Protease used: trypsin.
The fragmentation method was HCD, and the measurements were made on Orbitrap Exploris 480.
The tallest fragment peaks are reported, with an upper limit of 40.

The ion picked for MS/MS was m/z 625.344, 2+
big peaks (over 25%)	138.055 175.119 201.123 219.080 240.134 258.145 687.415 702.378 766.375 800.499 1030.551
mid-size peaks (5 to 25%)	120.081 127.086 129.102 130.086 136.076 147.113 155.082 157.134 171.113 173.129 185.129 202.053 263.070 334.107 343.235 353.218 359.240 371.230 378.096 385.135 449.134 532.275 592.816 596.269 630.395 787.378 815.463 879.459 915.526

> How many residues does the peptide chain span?
Length: 13 residues.

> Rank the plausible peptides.
1) IGSLLGLSGASM[Oxidation]K 99%

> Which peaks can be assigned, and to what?
766.375 y8
702.378 y8-CH4SO
258.145 b3
240.134 b3-H2O
129.102 y1-H2O
879.459 y9
815.463 y9-CH4SO
171.113 b2
147.113 y1
596.269 y6
343.235 a4
371.230 b4
353.218 b4-H2O
532.275 y6-CH4SO
130.086 y1-NH3

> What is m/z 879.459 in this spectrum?
m/z 879.459 is identified as y9, representing the last 9 residues (LGLSGASMK), charge 1+.

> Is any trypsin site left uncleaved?
Missed cleavages: none.

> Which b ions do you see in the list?
b2, b3 and b4.